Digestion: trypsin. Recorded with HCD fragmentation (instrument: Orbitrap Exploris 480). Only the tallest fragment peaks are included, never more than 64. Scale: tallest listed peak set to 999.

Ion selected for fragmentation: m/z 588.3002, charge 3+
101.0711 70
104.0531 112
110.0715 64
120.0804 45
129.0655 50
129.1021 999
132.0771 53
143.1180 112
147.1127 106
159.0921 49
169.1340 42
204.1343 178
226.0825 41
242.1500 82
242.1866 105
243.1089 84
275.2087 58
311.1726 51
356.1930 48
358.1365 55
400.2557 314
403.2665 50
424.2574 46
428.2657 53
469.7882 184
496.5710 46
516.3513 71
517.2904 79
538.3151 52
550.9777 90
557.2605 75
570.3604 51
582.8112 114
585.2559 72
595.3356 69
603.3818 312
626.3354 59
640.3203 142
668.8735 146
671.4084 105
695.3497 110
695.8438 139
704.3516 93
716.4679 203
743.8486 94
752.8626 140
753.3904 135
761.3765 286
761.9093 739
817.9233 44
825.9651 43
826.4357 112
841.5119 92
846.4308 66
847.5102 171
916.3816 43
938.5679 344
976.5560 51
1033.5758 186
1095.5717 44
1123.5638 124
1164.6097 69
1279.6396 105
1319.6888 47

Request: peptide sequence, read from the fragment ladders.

The precursor has m/z 588.3002 and charge 3+, which gives a neutral mass of 1761.879 Da.

With water plus a proton (19.018) as the starting point, the y ladder from the C-terminus reads:
y1 147.1127: +128.0949 = K
y2 275.2087: +128.0960 = K
y3 403.2665: +128.0578 = Q
y4 516.3513: +113.0848 = L/I
y5 603.3818: +87.0305 = S
y6 716.4679: +113.0861 = L/I
y7 847.5102: +131.0423 = M
y8 976.5560: +129.0458 = E
y9 1033.5758: +57.0198 = G
y10 1164.6097: +131.0339 = M
y11 1279.6396: +115.0299 = D
Last y ion to whole peptide (MH+): 483.25 = an unresolved gap

b series read N-terminus first; origin at a proton (1.007):
b(n) 129.0655: +128.0582 = possibly Q, or A + G (order not shown)
b(n) 242.1500: +113.0845 = L/I
b(n) 356.1930: +114.0430 = N
b(n) 916.3816: +560.1886 = an unresolved gap

Across the two ladders, b 356.1930 to the complement of y 1279.6396: 128.06 = Q

These singly charged ions give only part of the sequence: [gap 128.0582]LNQDMGEMLSLQKK. L stands for leucine or isoleucine, which have the same mass.

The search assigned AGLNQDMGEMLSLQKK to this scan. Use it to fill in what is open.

AG accounts for the 128.0582 gap (calc. 128.059).
Peptide mass: 1761.875 Da (calculated).

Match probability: 99%
What each peak is: y1 at 147.1127, y2 at 275.2087, y3 at 403.2665, y4 at 516.3513, y5 at 603.3818, y6 at 716.4679, y7 at 847.5102, y7 2+ at 424.2574, y8 at 976.5560, y9 at 1033.5758, y9 2+ at 517.2904, y10 at 1164.6097, y10 2+ at 582.8112, y11 at 1279.6396, y11 2+ at 640.3203, y12 2+ at 704.3516, y13 2+ at 761.3765, y14 2+ at 817.9233, y15 2+ at 846.4308, b2 at 129.0655, b3 at 242.1500, b4 at 356.1930, b9 at 916.3816, y1-H2O at 129.1021, y12-H2O 2+ at 695.3497, y12-NH3 2+ at 695.8438, y13-NH3 2+ at 752.8626, a2 at 101.0711, internal NQD at 358.1365, M immonium at 104.0531
Likely also present: LKWFNHPGLTGLPVGK/3 at m/z 588.67, with y2 at 204.1343, b2 at 242.1866, y4 at 400.2557, b3 at 428.2657, y6 at 570.3604, y7 at 671.4084, b6 at 826.4357, y9 at 841.5119, y10 at 938.5679